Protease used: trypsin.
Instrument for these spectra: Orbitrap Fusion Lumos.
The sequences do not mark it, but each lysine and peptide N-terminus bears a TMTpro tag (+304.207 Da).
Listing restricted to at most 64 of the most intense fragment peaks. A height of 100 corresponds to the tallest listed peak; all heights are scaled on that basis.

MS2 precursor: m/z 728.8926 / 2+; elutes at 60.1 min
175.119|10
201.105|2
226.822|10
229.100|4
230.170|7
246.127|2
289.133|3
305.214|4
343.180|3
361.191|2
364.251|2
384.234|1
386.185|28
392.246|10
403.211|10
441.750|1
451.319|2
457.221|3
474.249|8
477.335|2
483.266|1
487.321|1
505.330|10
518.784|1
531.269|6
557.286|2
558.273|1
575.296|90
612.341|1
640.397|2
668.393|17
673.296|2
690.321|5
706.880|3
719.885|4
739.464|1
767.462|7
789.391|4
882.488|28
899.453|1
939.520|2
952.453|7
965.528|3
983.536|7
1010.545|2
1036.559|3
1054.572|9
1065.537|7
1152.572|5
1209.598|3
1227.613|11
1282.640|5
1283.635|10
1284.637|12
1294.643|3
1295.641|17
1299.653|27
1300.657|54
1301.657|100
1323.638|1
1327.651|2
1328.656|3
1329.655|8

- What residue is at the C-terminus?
  Arginine [R].

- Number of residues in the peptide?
  Number of residues: 10.

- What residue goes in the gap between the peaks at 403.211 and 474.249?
  Delta = 71.038; match: alanine (A) (residue mass 71.037).

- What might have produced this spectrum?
  SLYVDTAPMR, very high, 99%

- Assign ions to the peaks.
  175.119 y(1), 201.105 int(PM-CO), 229.100 int(PM), 289.133 y(2)-NH3, 305.214 intact tag, 364.251 a(1), 386.185 y(3)-NH3, 392.246 b(1), 403.211 y(3), 457.221 y(4)-NH3, 474.249 y(4), 477.335 a(2), 487.321 b(2)-H2O, 505.330 b(2), 557.286 y(5)-H2O, 558.273 y(5)-NH3, 575.296 y(5), 640.397 a(3), 668.393 b(3), 673.296 y(6)-NH3, 690.321 y(6), 719.885 precursor-H2O²⁺, 739.464 a(4), 767.462 b(4), 789.391 y(7), 882.488 b(5), 952.453 y(8), 965.528 b(6)-H2O, 983.536 b(6), 1036.559 b(7)-H2O, 1054.572 b(7), 1065.537 y(9)

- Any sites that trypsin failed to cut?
  None.

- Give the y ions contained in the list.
  y1, y3, y4, y5, y6, y7, y8 and y9.